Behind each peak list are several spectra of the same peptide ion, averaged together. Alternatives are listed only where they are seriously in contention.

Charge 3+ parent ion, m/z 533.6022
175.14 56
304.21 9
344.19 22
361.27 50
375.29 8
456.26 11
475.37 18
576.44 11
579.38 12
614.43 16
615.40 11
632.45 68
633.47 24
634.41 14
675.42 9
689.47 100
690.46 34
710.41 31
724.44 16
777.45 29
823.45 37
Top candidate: LISHDDAASGGTLWR, probable
Modified residues: none | Calculated mass: 1597.7849 Da
Labelled peaks: y(1) (175.14); y(2)-NH3 (344.19); y(2) (361.27); b(10)-H2O^2 (475.37); y(5)-H2O (614.43); y(5) (632.45); y(5) 13C (633.47); y(6) (689.47); y(6) 13C (690.46); a(7) (724.44); b(8) (823.45)

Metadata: Taxon: Zea mays. MS2 fragmentation method: HCD. Low-resolution MS/MS; allow 0.5 m/z on fragment masses.